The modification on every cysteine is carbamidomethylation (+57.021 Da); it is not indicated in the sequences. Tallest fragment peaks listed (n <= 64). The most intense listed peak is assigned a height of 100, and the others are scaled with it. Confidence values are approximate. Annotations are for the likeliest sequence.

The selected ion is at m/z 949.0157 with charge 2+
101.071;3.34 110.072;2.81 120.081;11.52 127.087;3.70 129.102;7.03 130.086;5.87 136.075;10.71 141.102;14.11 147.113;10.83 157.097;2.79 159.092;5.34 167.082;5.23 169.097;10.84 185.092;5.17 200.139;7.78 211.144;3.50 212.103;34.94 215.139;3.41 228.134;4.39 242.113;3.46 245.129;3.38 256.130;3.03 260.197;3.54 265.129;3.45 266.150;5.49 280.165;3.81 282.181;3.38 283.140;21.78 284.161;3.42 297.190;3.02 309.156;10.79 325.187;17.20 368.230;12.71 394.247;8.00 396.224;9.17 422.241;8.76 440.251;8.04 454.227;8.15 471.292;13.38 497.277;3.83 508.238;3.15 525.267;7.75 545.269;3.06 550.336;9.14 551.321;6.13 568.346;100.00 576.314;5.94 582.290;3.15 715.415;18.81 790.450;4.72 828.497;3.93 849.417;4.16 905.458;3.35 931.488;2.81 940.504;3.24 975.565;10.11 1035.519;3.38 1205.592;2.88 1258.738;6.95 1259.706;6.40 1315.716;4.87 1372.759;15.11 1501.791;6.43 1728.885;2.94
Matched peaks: 147.113 = y1; 260.197 = y2; 471.292 = y4; 568.346 = y5; 715.415 = y6; 828.497 = y7; 975.565 = y8; 1372.759 = y13; 169.097 = b2; 283.140 = b3; 396.224 = b4; 525.267 = b5; 582.290 = b6; 129.102 = y1-H2O; 130.086 = y1-NH3; 551.321 = y5-NH3; 265.129 = b3-H2O; 508.238 = b5-NH3; 141.102 = a2; 368.230 = a4; 940.504 = precursor-NH3++; 157.097 = internal PS-CO; 167.082 = internal PS-H2O; 185.092 = internal PS; 200.139 = internal NL-CO; 212.103 = internal PN; 228.134 = internal NL; 242.113 = internal GPS; 245.129 = internal FP; 266.150 = internal PSV-H2O; 284.161 = internal PSV; 309.156 = internal PPN; 325.187 = internal PNL; 422.241 = internal PPNI; 454.227 = internal PNLE; 120.081 = immonium F
First choice: APNLEGGPSVFIFPPNIK
P(correct): 0.99
Molecular formula: C90H137N21O24 | Monoisotopic mass: 1896.0145 Da | Error: +1.2 ppm | Precursor neutral mass: 1896.017 Da

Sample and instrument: Digested with trypsin. MS/MS on Q Exactive HF, fragmentation by HCD.